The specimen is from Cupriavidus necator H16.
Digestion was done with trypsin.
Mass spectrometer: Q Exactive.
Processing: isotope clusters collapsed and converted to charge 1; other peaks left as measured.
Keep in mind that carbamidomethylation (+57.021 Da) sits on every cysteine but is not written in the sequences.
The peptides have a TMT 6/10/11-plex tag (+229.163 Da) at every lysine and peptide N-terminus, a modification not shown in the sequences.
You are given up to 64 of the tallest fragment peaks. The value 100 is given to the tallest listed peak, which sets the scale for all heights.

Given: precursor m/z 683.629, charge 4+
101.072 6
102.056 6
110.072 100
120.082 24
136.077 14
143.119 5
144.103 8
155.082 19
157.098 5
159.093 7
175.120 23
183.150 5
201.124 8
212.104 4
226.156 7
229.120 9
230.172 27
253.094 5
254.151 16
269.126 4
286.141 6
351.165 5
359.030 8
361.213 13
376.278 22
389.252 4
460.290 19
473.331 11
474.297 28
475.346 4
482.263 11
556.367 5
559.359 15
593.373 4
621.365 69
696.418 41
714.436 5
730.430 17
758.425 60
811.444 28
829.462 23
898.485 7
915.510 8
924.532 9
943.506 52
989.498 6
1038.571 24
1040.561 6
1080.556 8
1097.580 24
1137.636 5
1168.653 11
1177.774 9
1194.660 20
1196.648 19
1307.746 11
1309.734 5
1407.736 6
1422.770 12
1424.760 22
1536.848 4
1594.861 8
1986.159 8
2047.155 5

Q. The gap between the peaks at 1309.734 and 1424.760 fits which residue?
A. Delta = 115.026; match: aspartate (D) (residue mass 115.027).

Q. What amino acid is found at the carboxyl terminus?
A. That is arginine (R).

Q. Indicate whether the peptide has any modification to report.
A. No modification to report.

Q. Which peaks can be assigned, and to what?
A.
| m/z | ion |
|---|---|
| 110.072 | imm. H |
| 120.082 | imm. F |
| 155.082 | internal PG |
| 157.098 | internal GV |
| 175.120 | y1 |
| 201.124 | internal ID-CO |
| 212.104 | internal NP |
| 229.120 | internal ID |
| 230.172 | tag ion |
| 253.094 | internal DH |
| 254.151 | internal PGV |
| 269.126 | internal NPG |
| 286.141 | internal DLG |
| 361.213 | b1 |
| 389.252 | y3 |
| 460.290 | y4 |
| 474.297 | b2 |
| 482.263 | internal PGVID |
| 559.359 | y5 |
| 593.373 | a3 |
| 621.365 | b3 |
| 696.418 | y6 |
| 730.430 | a4 |
| 758.425 | b4 |
| 811.444 | y7 |
| 829.462 | b5 |
| 915.510 | a6 |
| 924.532 | y8 |
| 943.506 | b6 |
| 1038.571 | y9 |
| 1040.561 | b7 |
| 1080.556 | b8-NH3 |
| 1097.580 | b8 |
| 1137.636 | y10 |
| 1168.653 | a9 |
| 1194.660 | y11 |
| 1196.648 | b9 |
| 1307.746 | y12 |
| 1309.734 | b10 |
| 1407.736 | b11-NH3 |
| 1422.770 | y13 |
| 1424.760 | b11 |
| 1594.861 | b13 |

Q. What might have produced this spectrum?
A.
* MIFHANPGVIDLGVNIDHVATLR - 0.99

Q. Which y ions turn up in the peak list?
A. y1, y3, y4, y5, y6, y7, y8, y9, y10, y11, y12 and y13.

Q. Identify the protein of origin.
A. Pyridoxine 5'-phosphate synthase (pdxJ, Q0K8N6), residues 1 to 23.

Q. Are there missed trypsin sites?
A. Missed sites: 0.

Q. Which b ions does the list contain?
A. b1, b2, b3, b4, b5, b6, b7, b8, b9, b10, b11 and b13.